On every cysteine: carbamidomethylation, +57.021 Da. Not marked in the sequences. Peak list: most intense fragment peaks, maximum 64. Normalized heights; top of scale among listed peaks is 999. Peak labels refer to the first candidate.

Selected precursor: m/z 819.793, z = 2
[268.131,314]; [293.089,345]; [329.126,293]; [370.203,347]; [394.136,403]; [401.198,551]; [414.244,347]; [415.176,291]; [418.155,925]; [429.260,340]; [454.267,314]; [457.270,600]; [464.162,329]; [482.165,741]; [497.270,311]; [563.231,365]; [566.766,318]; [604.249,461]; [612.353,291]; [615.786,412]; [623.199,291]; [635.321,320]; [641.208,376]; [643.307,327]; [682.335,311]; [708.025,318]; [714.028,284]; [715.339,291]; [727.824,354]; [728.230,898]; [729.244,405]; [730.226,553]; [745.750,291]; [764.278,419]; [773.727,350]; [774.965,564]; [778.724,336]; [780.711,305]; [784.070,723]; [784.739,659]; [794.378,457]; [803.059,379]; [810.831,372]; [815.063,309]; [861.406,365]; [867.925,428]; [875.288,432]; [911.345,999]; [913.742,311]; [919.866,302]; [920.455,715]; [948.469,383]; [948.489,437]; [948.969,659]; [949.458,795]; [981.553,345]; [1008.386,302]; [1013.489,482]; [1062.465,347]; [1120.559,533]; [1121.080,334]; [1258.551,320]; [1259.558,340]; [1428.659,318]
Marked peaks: y2 at 293.089 | y3 at 394.136 | y6 at 728.230 | y7 at 875.288 | b3 at 418.155 | b5 at 604.249 | b6 at 764.278 | b7 at 911.345 | internal SCFS at 482.165
Rank 1: AWCVSCFSCSTCN - secure, 99%
Share of listed intensity explained: 21% | Bonds covered: 6 of 12 | From protein: LIM and senescent cell antigen-like-containing domain protein 2 (LIMS2, Q7Z4I7) | Organism: Homo sapiens | Observed mass: 1637.571 Da | Peptide ends: one end was not made by the enzyme

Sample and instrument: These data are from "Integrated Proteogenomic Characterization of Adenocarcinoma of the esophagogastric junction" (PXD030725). The sample was taken from Homo sapiens. Experimental condition: material: esophagogastric junction tissue. The peptides result from digestion with trypsin. The mass spectrometer was autoflex.